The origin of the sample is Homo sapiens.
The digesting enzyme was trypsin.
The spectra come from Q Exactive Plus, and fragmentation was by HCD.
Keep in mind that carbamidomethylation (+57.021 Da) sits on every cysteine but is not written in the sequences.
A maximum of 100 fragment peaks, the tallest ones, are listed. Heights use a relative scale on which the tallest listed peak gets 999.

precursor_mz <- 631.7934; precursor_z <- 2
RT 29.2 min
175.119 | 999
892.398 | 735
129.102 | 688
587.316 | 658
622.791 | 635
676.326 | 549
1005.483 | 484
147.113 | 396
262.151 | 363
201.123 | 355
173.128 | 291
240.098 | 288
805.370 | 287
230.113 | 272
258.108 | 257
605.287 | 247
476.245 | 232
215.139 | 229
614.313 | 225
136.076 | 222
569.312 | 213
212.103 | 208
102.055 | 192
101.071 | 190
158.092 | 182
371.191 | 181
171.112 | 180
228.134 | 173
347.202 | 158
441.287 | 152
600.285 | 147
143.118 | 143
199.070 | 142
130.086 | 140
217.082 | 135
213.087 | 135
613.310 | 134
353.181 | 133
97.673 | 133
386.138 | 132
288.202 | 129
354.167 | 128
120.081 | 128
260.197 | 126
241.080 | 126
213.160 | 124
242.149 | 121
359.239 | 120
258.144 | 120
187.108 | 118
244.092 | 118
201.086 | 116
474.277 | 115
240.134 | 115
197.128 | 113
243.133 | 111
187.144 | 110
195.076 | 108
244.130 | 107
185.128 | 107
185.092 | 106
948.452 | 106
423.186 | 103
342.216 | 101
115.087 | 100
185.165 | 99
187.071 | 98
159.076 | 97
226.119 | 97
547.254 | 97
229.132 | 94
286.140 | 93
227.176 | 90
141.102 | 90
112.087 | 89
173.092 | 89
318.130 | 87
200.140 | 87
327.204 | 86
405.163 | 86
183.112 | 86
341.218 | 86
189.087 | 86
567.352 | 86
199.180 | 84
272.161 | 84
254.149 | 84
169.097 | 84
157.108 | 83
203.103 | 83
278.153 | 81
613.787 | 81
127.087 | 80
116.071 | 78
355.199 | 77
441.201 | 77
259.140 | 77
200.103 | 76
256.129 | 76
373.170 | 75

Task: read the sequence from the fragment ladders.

For precursor m/z 631.7934 and charge 2+: neutral mass 1261.572 Da.

y ladder (C-terminus first), start = water + proton (19.018):
y1 175.119: +156.101 = R
y3 347.202: +172.083 = a mass that would fit A + T
y4 476.245: +129.043 = tentatively E
y5 605.287: +129.042 = E
y6 676.326: +71.039 = A
y7 805.370: +129.044 = E
y8 892.398: +87.028 = S
y9 1005.483: +113.085 = L/I
Mass difference, last y ion to MH+: 257.10 = a mass that would fit A + W, or C(+57.02) + P, or E + Q

b series, reading in from the N-terminus, initial value a proton (1.007):
b2 258.108: +257.101 = a mass that would fit A + W, or C(+57.02) + P, or E + Q
b3 371.191: +113.083 = L/I

These singly charged ions give only part of the sequence: [257.101]LSEAE[129.043][172.083]R. L stands for leucine or isoleucine, which have the same mass.

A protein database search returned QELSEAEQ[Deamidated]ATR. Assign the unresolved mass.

Gap 257.101 -> QE (257.101)
Gap 129.043 -> Q[Deamidated] (129.043)
Gap 172.083 -> AT (172.085)
Its calculated mass is 1261.579 Da, and the precursor gives 1261.572.

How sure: 99%
Peak labels: 175.119 -> y1 | 892.398 -> y8 | 622.791 -> prec-H2O^2+ | 676.326 -> y6 | 1005.483 -> y9 | 240.098 -> b2-H2O | 805.370 -> y7 | 230.113 -> a2 | 258.108 -> b2 | 605.287 -> y5 | 476.245 -> y4 | 102.055 -> immonium E | 101.071 -> a1 | 158.092 -> y1-NH3 | 371.191 -> b3 | 347.202 -> y3 | 353.181 -> b3-H2O | 354.167 -> b3-NH3 | 241.080 -> b2-NH3 | 112.087 -> immonium R-NH3 | 157.108 -> y1-H2O | 441.201 -> b4-NH3 | 259.140 -> y2-NH3